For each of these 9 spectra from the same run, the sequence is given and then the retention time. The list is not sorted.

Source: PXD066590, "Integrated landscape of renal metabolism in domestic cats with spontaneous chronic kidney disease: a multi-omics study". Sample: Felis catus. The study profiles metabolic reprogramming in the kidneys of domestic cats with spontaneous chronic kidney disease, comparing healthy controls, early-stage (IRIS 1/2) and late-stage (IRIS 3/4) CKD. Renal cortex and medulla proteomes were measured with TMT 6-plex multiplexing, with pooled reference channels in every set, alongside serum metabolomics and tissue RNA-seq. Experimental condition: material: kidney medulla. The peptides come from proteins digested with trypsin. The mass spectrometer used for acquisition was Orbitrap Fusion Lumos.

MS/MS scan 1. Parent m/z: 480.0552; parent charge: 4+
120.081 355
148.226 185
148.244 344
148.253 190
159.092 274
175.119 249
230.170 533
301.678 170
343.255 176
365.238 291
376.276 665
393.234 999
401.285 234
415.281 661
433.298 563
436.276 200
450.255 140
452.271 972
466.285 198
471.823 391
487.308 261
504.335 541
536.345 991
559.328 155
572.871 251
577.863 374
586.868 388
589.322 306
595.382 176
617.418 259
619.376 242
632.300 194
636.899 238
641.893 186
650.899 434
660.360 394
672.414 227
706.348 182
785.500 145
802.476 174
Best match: (+229.16)-LK(+229.16)EIETQLQK(+229.16) [0.99]
Matched peaks:
y1	376.276
y2	504.335
y3	617.418
b1	343.255
b3 2+	415.281
b4 2+	471.823
b5 2+	536.345
b6 2+	586.868
b7 2+	650.899
y2-NH3	487.308
b6-H2O 2+	577.863
b7-H2O 2+	641.893
cleaved tag	230.170
tR = 87.7 min

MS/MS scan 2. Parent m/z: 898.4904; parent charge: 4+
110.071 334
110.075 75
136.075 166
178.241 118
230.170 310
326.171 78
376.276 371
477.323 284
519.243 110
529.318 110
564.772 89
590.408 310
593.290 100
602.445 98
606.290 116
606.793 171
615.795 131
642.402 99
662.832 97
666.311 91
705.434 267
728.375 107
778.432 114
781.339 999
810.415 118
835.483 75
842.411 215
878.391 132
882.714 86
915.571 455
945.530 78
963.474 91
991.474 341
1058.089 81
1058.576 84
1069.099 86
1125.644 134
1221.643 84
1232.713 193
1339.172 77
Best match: (+229.16)-C(+57.02)EFDPLHTLLLK(+229.16)DYQSQEPLDLTK(+229.16) [0.99]
Matched peaks:
y1	376.276
y2	477.323
y3	590.408
y4	705.434
y6	915.571
b2	519.243
b3	666.311
b4	781.339
b5	878.391
b6	991.474
b7 2+	564.772
b10 2+	728.375
b8-H2O 2+	606.290
b9-H2O 2+	662.832
a6	963.474
internal DPL	326.171
imm(H)	110.071
imm(Y)	136.075
cleaved tag	230.170
b8-H2O 2+ isotope	606.793
tR = 146.7 min

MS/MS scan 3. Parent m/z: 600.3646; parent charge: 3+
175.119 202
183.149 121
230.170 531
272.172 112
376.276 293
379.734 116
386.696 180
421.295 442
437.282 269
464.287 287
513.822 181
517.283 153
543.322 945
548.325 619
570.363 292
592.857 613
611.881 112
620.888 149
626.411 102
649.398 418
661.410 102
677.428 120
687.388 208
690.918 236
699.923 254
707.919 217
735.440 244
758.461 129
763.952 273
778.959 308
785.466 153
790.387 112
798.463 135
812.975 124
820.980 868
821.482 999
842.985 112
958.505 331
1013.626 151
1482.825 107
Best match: (+229.16)-SEALGVGDVK(+229.16)LPR [0.99]
Matched peaks:
y1	175.119
y2	272.172
y5 2+	421.295
y7	1013.626
y11 2+	677.428
b3	517.283
b5	687.388
b8	958.505
b10 2+	707.919
cleaved tag	230.170
tR = 72.9 min

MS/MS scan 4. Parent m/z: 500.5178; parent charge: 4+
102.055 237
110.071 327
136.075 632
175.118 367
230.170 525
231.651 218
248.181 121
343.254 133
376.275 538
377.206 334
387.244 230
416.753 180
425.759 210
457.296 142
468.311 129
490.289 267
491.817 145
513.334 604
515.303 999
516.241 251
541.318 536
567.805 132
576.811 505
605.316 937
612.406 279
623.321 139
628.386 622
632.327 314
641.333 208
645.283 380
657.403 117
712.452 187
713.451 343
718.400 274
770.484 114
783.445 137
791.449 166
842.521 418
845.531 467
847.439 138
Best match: (+229.16)-M(+15.99)IDIEAC(+57.02)AHTVHK(+229.16) [0.99]
Matched peaks:
y1	376.275
y2	513.334
y3	612.406
y4	713.451
y5 2+	425.759
y8 2+	576.811
y9 2+	641.333
b1	377.206
b2	490.289
b3	605.316
b4	718.400
b5	847.439
y5-H2O 2+	416.753
y8-H2O 2+	567.805
y9-H2O 2+	632.327
b3-CH4SO	541.318
b5-CH4SO	783.445
imm(E)	102.055
imm(H)	110.071
cleaved tag	230.170
tR = 43.3 min

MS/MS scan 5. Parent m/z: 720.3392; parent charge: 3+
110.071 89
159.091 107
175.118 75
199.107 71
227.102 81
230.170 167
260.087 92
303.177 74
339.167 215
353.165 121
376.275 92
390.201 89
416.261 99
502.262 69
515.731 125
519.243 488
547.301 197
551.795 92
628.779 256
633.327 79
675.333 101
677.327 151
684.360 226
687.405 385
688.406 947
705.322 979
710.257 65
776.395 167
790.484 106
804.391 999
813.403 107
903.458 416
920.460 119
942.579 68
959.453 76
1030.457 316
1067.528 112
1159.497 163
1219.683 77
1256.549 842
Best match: (+229.16)-C(+57.02)EWVVPEGC(+57.02)EHMLAGR [0.99]
Matched peaks:
y1	175.118
y3	303.177
y4	416.261
y5	547.301
y6	684.360
y7	813.403
y9	1030.457
y9 2+	515.731
y10	1159.497
y11	1256.549
y11 2+	628.779
b1	390.201
b2	519.243
b3	705.322
b4	804.391
b5	903.458
a3	677.327
a4	776.395
internal PE-CO	199.107
internal PE	227.102
internal PEGC(+57.02)EH	710.257
imm(H)	110.071
imm(W)	159.091
cleaved tag	230.170
tR = 92.3 min

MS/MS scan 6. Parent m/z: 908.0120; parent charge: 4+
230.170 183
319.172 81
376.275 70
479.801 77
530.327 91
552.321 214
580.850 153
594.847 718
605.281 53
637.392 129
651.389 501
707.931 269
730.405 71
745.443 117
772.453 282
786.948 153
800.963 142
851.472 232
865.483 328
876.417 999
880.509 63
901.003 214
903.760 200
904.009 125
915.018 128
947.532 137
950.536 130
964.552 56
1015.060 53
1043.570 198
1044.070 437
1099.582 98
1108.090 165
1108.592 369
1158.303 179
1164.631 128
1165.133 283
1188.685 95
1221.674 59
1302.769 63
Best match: (+229.16)-IK(+229.16)EETEIIEGEVVEIQIDRPATGTGSK(+229.16) [0.99]
Matched peaks:
y1	376.275
y8	947.532
y9 2+	552.321
y12 2+	730.405
y13 2+	786.948
y14 2+	851.472
y15 2+	901.003
y16 2+	950.536
y17 2+	1015.060
y18 2+	1043.570
y19 2+	1108.090
y20 2+	1164.631
b4 2+	479.801
b5 2+	530.327
b6	1188.685
b6 2+	594.847
b7 2+	651.389
b8 2+	707.931
b9 2+	772.453
b10 2+	800.963
b11 2+	865.483
b12 2+	915.018
b13 2+	964.552
y19-NH3 2+	1099.582
prec-NH3 4+	903.760
cleaved tag	230.170
prec-NH3 4+ isotope	904.009
y18 2+ isotope	1044.070
y19 2+ isotope	1108.592
y20 2+ isotope	1165.133
tR = 132.1 min

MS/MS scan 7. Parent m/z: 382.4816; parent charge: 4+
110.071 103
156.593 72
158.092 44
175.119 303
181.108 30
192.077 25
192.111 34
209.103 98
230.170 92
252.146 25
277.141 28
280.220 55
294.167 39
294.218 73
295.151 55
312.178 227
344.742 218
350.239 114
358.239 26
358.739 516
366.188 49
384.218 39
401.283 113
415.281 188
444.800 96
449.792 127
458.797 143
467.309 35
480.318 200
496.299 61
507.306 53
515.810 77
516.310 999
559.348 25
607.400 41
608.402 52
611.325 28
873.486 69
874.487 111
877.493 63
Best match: (+229.16)-K(+229.16)ELSDIAHR [0.99]
Matched peaks:
y1	175.119
y2	312.178
y2 2+	156.593
y3 2+	192.111
y4	496.299
y5	611.325
b1 2+	294.218
b2 2+	358.739
b3 2+	415.281
b4 2+	458.797
b5 2+	516.310
y1-NH3	158.092
y2-H2O	294.167
y2-NH3	295.151
y3-NH3	366.188
b4-H2O 2+	449.792
b5-H2O 2+	507.306
internal AH-CO	181.108
internal AH	209.103
imm(H)	110.071
cleaved tag	230.170
tR = 24.3 min

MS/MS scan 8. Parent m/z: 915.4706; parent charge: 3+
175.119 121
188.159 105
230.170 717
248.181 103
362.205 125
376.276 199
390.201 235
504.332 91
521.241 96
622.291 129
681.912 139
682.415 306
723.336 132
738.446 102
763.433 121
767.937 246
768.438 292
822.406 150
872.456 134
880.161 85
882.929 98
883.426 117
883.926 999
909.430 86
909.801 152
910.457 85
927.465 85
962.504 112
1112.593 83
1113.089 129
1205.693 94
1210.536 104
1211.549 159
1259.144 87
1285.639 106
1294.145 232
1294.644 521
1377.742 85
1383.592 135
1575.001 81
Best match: (+229.16)-C(+57.02)MTTVSWDGDK(+229.16)LEC(+57.02)VQK(+229.16) [0.99]
Matched peaks:
y1	376.276
y2	504.332
y4	763.433
y7 2+	681.912
y9 2+	767.937
y15 2+	1112.593
b1	390.201
b2	521.241
b3	622.291
b4	723.336
b5	822.406
b6	909.430
b8	1210.536
a1	362.205
prec-NH3 3+	909.801
cleaved tag	230.170
y9 2+ isotope	768.438
y15 2+ isotope	1113.089
tR = 109.1 min

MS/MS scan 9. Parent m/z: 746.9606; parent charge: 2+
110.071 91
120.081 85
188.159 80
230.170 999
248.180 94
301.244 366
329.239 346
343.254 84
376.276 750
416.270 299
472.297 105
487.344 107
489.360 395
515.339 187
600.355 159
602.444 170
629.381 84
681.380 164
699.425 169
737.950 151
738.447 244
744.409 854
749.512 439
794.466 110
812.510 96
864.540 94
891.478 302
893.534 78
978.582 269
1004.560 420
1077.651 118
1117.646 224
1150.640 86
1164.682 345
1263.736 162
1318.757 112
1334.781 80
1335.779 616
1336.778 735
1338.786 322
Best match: (+229.16)-VSVNDFIIK(+229.16) [0.99]
Matched peaks:
y1	376.276
y2	489.360
y3	602.444
y4	749.512
y5	864.540
y6	978.582
y7	1077.651
y8	1164.682
b1	329.239
b2	416.270
b3	515.339
b4	629.381
b5	744.409
b6	891.478
b7	1004.560
b8	1117.646
a1	301.244
a3	487.344
prec-H2O 2+	737.950
prec-NH3 2+	738.447
imm(F)	120.081
cleaved tag	230.170
Apparently also in the isolation window: (+229.16)-LEQVLSSMK(+229.16) (2+), giving b2 472.297, b3 600.355, y4 681.380, b4 699.425, y5 794.466, b5 812.510, y6 893.534, y8 1150.640
tR = 128.7 min